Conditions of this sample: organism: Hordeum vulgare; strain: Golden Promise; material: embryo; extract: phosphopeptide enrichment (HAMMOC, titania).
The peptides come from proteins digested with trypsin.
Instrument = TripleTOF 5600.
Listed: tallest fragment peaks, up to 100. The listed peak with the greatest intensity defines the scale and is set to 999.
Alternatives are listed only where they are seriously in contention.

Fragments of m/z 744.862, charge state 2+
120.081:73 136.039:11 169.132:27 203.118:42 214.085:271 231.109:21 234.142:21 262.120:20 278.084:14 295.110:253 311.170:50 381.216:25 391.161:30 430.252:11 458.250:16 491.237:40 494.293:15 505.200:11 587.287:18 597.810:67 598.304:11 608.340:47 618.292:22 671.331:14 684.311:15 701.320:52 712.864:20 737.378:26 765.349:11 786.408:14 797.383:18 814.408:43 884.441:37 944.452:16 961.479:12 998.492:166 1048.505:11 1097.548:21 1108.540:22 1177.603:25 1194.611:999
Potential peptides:
1) FM[+15.9949]PVNFENIFSK, probability 0.98
Modified residues: oxidation on M2 | Cleavages seen: 10 of 11 | Precursor neutral mass: 1487.709 Da
Annotation:
120.081 F immonium
234.142 y2+
262.120 int. NF
295.110 b2+
311.170 int. PVN
381.216 y3+
391.161 int. NFE
491.237 b4+
494.293 y4+
505.200 int. NFEN
597.810 y10++
608.340 y5+
671.331 y11++
701.320 int. PVNFEN
712.864 parent-CH4SO++
737.378 y6+
884.441 y7+
998.492 y8+
1097.548 y9+
1177.603 y10-NH3+
1194.611 y10+